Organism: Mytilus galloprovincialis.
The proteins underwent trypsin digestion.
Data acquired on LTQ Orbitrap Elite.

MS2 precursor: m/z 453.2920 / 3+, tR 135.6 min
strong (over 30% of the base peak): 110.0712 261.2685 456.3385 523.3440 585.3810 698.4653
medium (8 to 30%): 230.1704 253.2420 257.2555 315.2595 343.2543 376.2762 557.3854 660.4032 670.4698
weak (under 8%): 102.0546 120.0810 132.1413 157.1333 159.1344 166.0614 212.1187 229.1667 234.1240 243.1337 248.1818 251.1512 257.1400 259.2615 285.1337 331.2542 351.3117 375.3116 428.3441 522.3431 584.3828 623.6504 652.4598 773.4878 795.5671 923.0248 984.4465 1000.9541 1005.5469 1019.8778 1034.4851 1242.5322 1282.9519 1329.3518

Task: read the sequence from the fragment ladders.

The precursor appears at m/z 453.2920 with charge 3+; its neutral mass is 1356.854 Da.

The y ladder begins at 19.018 (water plus a proton) and is read from the C-terminus:
y1 376.2762: +357.2584 = K(+229.16)
y2 523.3440: +147.0678 = F
y3 660.4032: +137.0592 = H
y4 773.4878: +113.0846 = L/I
What is left from the last y ion to MH+: 584.37 = a gap that this step does not resolve

The b series is read from the N-terminus and starts from a proton (1.007):
b1 343.2543: +342.2470 = L/I with the terminal +229.16
b2 456.3385: +113.0842 = L/I
b3 585.3810: +129.0425 = E
b4 698.4653: +113.0843 = L/I
Between the last b ion and the whole peptide (MH+ - H2O): 641.39 = a gap that this step does not resolve

(tmt)-LLELHFK(tmt) is the matched peptide, and its calculated mass is 1356.854 Da. The masses do not tell L from I, so that choice is not read from the ladders.

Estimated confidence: 99%
Assignments:
y1 376.28
y2 523.34
y3 660.40
y4 773.49
b1 343.25
b2 456.34
b3 585.38
b4 698.47
a1 315.26
a2 428.34
a3 557.39
a4 670.47
int LE 243.13
int LH 251.15
int HF-CO 257.14
int HF 285.13
Imm-E 102.05
Imm-H 110.07
Imm-F 120.08
cleaved tag 230.17